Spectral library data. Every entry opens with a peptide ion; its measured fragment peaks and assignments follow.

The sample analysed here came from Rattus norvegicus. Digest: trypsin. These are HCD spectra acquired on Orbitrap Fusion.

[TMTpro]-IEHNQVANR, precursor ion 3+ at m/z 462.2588
158.092 132 y1-NH3
173.500 83
175.119 489 y1
195.655 77
221.103 130
226.082 67
230.170 80
243.109 195 NQ internal
249.098 106 EH-H2O internal
252.109 100 HN internal
255.109 118
267.109 127 EH internal
272.135 201 y2-NH3
289.162 123 y2
305.214 300 cleaved tag
319.701 85
322.241 66
326.146 113
342.177 76 NQV internal
342.703 300 b3²⁺
343.172 121 y3-NH3
360.199 479 y3
370.183 65
390.303 304 a1
399.725 182 b4²⁺
408.238 68
418.298 660 b1
433.273 184
451.320 160
459.267 351 y4
519.346 174 a2
532.341 83
547.341 999 b2
570.299 160 y5-NH3
587.326 223 y5
684.342 133 y6-NH3
701.368 327 y6
838.428 66 y7
967.470 65 y8
968.472 80
Match probability: 0.99

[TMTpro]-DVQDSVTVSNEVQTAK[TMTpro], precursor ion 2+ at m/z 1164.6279
173.501 124
230.170 385
232.177 96
233.180 185
305.214 246 cleaved tag
331.125 99 QDS internal
388.288 88
420.241 999 b1
430.193 101 VQDS internal
451.320 924 y1
491.315 154 a2
516.270 80
519.309 404 b2
522.357 588 y2
619.373 85 a3
623.404 590 y3
647.368 347 b3
733.451 84 y4-H2O
734.436 166 y4-NH3
751.463 470 y4
762.395 845 b4
831.416 145 b5-H2O
849.426 518 b5
850.531 292 y5
920.499 163 a6
930.484 225 b6-H2O
948.495 371 b6
979.573 105 y6
1031.532 270 b7-H2O
1049.542 409 b7
1093.617 124 y7
1130.601 230 b8-H2O
1148.611 233 b8
1155.626 67 precursor-H2O²⁺
1180.647 339 y8
1235.642 75 b9
1279.717 112 y9
1380.766 89 y10
1478.728 124 b11
1566.864 85 y12
Match probability: 0.99

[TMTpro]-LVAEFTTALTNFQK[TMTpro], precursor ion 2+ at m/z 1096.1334
120.081 45 Imm-F
173.500 125
179.169 35
230.170 264
232.177 58
233.180 115
305.214 459 cleaved tag
388.288 111
390.303 359 a1
418.298 999 b1
451.320 524 y1
489.371 99 a2
515.798 42
517.367 573 b2
562.352 90 y2-NH3
579.378 235 y2
588.404 329 b3
689.451 86 a4
717.446 462 b4
726.446 199 y3
823.462 36 y4-NH3
837.523 35
840.489 146 y4
864.515 180 b5
941.537 170 y5
965.563 105 b6
1048.599 69 b7-H2O
1054.620 88 y6
1066.609 59 b7
1119.636 89 b8-H2O
1120.639 100 b8-H2O isotope
1125.656 65 y7
1126.660 70 y7 isotope
1137.647 88 b8
1226.708 38 y8
1227.708 45 y8 isotope
1250.730 52 b9
1251.732 76 b9 isotope
1327.752 40 y9
1475.827 38
Match probability: 0.99

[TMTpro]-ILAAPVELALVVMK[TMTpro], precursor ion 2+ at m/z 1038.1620
169.133 61 PV-CO internal
173.500 559
197.128 58 PV internal
230.170 98
233.180 55
305.214 316 cleaved tag
326.171 247 PVE internal
348.257 119
390.303 344 a1
418.298 788 b1
435.292 92
439.255 107 PVEL internal
451.319 394 y1
499.813 152
510.292 207 PVELA internal
531.382 525 b2
556.355 174
574.424 60 a3
581.328 50
582.360 330 y2
591.875 47
602.419 771 b3
623.375 130 PVELAL internal
645.460 53 a4
673.456 999 b4
681.428 289 y3
694.411 72
722.444 105
780.495 178 y4
793.483 47
869.576 80 b6
893.579 79 y5
964.615 76 y6
998.617 121 b7
1111.701 73 b8
1182.740 136 b9
1295.820 106 b10
1394.891 94 b11
1402.861 125 y10
1919.191 50
Match probability: 0.99

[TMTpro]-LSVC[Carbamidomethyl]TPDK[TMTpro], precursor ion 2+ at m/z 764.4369
173.499 192
175.119 52
230.170 451
232.177 112
233.180 223
304.230 55
305.214 569 cleaved tag
323.225 74
388.288 156
390.304 335 a1
392.246 67
417.295 50
418.299 724 b1
434.257 88
451.320 966 y1
487.320 106 b2-H2O
505.330 466 b2
566.347 58 y2
576.404 107 a3
586.388 118 b3-H2O
604.399 310 b3
663.400 999 y3
673.420 77
736.434 135
742.426 64
755.932 61 precursor-NH3²⁺
774.467 100
821.449 62
837.482 113 a5
865.477 328 b5
924.477 234 y5
1023.545 90 y6
1077.557 236 b7
1110.576 207 y7
1223.661 122
1366.739 126
1367.734 306
1370.743 233
1372.752 268
1373.750 295
Match probability: 0.99